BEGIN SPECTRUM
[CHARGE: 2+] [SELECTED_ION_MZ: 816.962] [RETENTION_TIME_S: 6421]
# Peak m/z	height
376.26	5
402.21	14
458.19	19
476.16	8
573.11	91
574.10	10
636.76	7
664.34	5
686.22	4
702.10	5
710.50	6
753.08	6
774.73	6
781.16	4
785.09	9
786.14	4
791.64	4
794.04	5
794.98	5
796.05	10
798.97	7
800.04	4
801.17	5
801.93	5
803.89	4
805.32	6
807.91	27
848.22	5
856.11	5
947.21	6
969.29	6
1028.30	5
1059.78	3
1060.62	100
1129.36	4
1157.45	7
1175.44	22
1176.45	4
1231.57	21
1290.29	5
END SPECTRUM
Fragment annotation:
- 402.21: y3
- 458.19: b2
- 573.11: b3
- 574.10: b3 isotope
- 664.34: y5
- 686.22: b4
- 785.09: b5
- 786.14: b5 isotope
- 807.91: parent-H2O++
- 848.22: y7
- 947.21: y8
- 969.29: b7
- 1060.62: y9
- 1157.45: y10-H2O
- 1175.44: y10
- 1176.45: y10 isotope
- 1231.57: b9
Rank 1: (tmt)-LDN(deam)LVAIFDINR
Assignment confidence: almost certain
Close rivals: none close
Modifications: a TMT 6/10/11-plex tag on the N-terminus and deamidation on N3
Formula: C71[13C]4H122N17[15N]O22
Calculated monoisotopic mass: 1631.9086 Da
Cleavages seen: 6 of 11
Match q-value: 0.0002
Measured neutral mass: 1631.909 Da

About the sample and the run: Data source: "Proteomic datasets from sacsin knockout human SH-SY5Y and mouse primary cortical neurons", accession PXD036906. Organism: Mus musculus. Cleavage enzyme: trypsin. The peptide ions were fragmented by CID. Fragments were measured at unit resolution, so match them within 0.5 m/z.